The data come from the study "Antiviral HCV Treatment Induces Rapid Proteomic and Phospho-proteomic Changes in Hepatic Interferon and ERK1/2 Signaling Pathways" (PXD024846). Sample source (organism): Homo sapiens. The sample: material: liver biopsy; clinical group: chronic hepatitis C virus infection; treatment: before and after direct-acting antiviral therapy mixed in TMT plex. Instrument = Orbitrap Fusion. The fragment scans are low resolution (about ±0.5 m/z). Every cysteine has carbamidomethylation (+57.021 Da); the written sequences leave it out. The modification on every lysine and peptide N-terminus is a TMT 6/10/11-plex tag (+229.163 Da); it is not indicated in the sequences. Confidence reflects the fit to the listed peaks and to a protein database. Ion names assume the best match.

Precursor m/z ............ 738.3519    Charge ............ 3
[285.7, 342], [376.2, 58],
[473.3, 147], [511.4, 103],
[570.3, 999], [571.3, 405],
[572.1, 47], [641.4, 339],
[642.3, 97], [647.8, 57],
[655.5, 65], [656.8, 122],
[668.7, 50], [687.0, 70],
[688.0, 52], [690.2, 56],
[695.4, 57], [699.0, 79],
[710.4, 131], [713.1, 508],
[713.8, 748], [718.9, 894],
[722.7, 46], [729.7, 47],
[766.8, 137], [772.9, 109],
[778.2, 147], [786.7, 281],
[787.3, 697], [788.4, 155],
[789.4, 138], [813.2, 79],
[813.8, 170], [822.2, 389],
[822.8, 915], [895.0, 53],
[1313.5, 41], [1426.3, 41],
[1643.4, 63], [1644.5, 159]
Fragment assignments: -
Candidates: none found
Observed mass: 2212.034 Da